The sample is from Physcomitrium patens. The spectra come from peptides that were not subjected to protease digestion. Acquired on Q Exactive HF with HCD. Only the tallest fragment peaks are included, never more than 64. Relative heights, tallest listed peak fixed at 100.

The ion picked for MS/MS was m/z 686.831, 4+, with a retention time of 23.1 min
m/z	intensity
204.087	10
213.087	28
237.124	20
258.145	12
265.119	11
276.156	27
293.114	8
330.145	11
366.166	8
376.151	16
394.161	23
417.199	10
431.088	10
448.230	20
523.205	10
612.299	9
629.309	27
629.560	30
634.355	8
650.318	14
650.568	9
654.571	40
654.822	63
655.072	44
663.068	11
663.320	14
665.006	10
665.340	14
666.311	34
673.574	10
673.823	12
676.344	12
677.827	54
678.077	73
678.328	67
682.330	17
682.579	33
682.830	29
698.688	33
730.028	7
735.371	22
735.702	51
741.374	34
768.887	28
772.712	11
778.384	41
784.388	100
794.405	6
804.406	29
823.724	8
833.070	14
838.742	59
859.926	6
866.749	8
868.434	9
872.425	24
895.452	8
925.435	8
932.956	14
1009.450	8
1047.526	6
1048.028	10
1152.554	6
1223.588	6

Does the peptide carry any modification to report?
Yes. Modification list: acetylation on the N-terminus.

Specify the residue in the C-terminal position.
K (lysine).

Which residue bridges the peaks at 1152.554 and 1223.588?
gap=71.034; residue=alanine (A); residue mass=71.037

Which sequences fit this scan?
* (ac)-STYEQTKEQAGQKAQETKGFGEEK [very strong]

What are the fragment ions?
b2-H2O+ (213.087) | TY-CO internal (237.124) | y2-H2O+ (258.145) | TY internal (265.119) | y2+ (276.156) | YE internal (293.114) | a3+ (366.166) | b3-H2O+ (376.151) | b3+ (394.161) | y8++ (448.230) | b4+ (523.205) | y11++ (612.299) | y22++++ (629.309) | y22++++ 13C (629.560) | y23++++ (654.571) | y23++++ 13C (654.822) | y23++++ 13C2 (655.072) | y18+++ (665.006) | y18+++ 13C (665.340) | y6+ (666.311) | y12++ (676.344) | prec-H2O++++ (682.330) | prec-NH3++++ (682.579) | prec-NH3++++ 13C (682.830) | y19+++ (698.688) | y20+++ (741.374) | y14++ (768.887) | y21+++ (784.388) | y7+ (794.405) | y15++ (804.406) | b22+++ (823.724) | y22+++ (838.742) | y16-NH3++ (859.926) | y16++ (868.434) | y23+++ (872.425) | y8+ (895.452) | b16++ (925.435) | y17++ (932.956) | b8+ (1009.450) | y19++ (1047.526) | y19++ 13C (1048.028) | y10+ (1152.554) | y11+ (1223.588)